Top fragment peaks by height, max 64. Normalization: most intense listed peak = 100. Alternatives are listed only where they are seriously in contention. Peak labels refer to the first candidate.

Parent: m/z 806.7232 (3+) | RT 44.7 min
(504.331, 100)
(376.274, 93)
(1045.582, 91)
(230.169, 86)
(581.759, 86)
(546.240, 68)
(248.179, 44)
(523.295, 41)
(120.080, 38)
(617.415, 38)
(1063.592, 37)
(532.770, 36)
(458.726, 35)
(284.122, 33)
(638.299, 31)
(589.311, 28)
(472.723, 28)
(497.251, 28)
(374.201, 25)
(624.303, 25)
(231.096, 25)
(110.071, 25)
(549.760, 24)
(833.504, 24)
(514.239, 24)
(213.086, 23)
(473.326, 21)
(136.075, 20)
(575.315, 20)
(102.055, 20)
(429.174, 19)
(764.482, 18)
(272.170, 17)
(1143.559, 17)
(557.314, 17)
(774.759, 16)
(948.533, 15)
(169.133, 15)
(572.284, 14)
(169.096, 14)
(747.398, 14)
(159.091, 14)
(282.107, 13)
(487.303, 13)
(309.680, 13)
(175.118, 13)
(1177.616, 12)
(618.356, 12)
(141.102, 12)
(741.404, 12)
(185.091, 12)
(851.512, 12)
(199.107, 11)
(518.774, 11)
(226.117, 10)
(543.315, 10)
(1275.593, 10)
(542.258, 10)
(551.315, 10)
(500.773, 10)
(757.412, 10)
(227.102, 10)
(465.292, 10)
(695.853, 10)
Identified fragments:
376.274: y1 +K[+229.1629]
504.331: y2 +Q
617.415: y3 +I
764.482: y4 +F
1143.559: y7 +PDS[+79.9663]
572.284: y7(2+)
472.723: b5(2+)
546.240: b6(2+) +M[+15.9949]
581.759: b7(2+) +A
1275.593: b8 +L
638.299: b8(2+)
487.303: y2-NH3
833.504: y5-H3PO4
948.533: y6-H3PO4
1045.582: y7-H3PO4
523.295: y7-H3PO4(2+)
618.356: b3-H3PO4
309.680: b3-H3PO4(2+)
747.398: b4-H3PO4
374.201: b4-H3PO4(2+)
497.251: b6-H3PO4(2+)
532.770: b7-H3PO4(2+)
1177.616: b8-H3PO4
589.311: b8-H3PO4(2+)
185.091: PD-CO internal
213.086: PD internal
102.055: imm(E)
120.080: imm(F)
136.075: imm(Y)
230.169: intact tag
Peptide: [+229.1629]-RYS[+79.9663]EVM[+15.9949]ALPDS[+79.9663]FIQK[+229.1629], probability 99%
Mods: a TMT 6/10/11-plex tag on the N-terminus, phosphorylation on S3, oxidation on M6, phosphorylation on S11 and a TMT 6/10/11-plex tag on K15; Formula: C96[13C]8H168N22[15N]2O35P2S; Mass error: -1.3 ppm; Explained intensity: 64%; Source protein: Pyruvate kinase (pklr, Q7SXK3); Species: Danio rerio; Residues whose order the peaks leave open: R1-V5, P9-S11

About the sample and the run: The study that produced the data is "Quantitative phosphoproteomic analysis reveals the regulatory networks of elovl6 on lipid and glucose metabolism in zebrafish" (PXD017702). The sample was prepared from Danio rerio. Experimental condition: material: liver; extract: IMAC phosphopeptide enrichment; tmt mix: wild type and elovl6 knockout livers. The sample was digested using trypsin. Measured on Q Exactive Plus (HCD).